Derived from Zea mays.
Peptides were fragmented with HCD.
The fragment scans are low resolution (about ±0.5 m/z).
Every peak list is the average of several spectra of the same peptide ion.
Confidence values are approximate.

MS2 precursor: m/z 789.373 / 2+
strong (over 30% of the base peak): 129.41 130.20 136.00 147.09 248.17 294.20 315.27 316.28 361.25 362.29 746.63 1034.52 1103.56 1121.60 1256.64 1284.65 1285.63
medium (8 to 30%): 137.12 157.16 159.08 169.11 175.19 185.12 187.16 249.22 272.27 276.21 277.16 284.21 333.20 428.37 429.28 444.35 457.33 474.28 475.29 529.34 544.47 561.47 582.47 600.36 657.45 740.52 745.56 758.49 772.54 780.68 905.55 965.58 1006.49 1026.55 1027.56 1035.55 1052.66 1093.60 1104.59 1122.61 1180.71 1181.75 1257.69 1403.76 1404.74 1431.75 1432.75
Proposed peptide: RDAWAGTFESYFK
Chance of being right: 0.99
Also possible: none
Elemental formula: C74H100N18O21; Matched intensity: 51%; Residues the ladder does not order: R1-D2, A3-W4
Explained peaks: imm. Y (136.00), y1 (147.09), imm. W (159.08), b2 (272.27), y2-H2O (276.21), y2-NH3 (277.16), y2 (294.20), a3 (315.27), y3 (457.33), b4 (529.34), y4 (544.47), b10 2+ (561.47), b5-H2O (582.47), b5 (600.36), b6 (657.45), b7-H2O (740.52), b7 (758.49), prec-H2O 2+ (780.68), b8 (905.55), b9 (1034.52), b9 iso1 (1035.55), a10 (1093.60), b10-H2O (1103.56), b10 (1121.60), b10 iso1 (1122.61), b11 (1284.65), b11 iso1 (1285.63), a12 or y12-H2O (1403.76), b12 (1431.75), b12 iso1 (1432.75)